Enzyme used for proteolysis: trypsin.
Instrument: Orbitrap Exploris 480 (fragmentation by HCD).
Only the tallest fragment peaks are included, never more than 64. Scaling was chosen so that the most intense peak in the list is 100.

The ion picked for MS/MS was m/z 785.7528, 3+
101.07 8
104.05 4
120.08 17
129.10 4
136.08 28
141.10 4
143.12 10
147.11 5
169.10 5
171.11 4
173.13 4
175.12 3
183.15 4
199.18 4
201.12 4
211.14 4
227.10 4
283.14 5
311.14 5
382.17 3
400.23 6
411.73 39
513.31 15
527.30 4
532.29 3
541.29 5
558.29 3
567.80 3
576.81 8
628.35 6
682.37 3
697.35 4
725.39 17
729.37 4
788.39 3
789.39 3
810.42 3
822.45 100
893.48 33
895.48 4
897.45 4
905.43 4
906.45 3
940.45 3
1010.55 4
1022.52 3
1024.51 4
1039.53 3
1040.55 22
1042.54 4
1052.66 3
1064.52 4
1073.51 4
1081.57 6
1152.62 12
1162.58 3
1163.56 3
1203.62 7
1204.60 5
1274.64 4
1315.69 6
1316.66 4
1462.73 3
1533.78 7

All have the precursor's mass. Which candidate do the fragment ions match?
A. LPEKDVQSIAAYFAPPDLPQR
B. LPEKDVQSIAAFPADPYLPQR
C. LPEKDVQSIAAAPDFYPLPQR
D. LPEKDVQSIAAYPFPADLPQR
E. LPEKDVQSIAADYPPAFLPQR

Answer: A
The b and y ion matches total 23 for A, 14 for B, 14 for C, 17 for D and 14 for E.

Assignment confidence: very strong, 99%
Annotation:
822.45,y7+
411.73,y7++
893.48,y8+
136.08,imm. Y
1040.55,y9+
120.08,imm. F
725.39,y6+
513.31,y4+
1152.62,b11+
101.07,imm. Q
576.81,b11++
1203.62,y10+
1533.78,b14+
400.23,y3+
628.35,y5+
1315.69,b12+
1081.57,b10+
169.10,AP internal
283.14,YF-CO internal
311.14,YF internal
541.29,b10++
173.13,SI-CO internal
897.45,b8+
227.10,PE internal
1064.52,y19-NH3++
201.12,SI internal
141.10,AP-CO internal
1274.64,y11+
183.15,a2+
1010.55,b9+
211.14,b2+
697.35,PEKDVQ internal
810.42,b7+
175.12,y1+
382.17,AYF internal
1462.73,b13+
567.80,b11-H2O++
682.37,b6+
532.29,b10-H2O++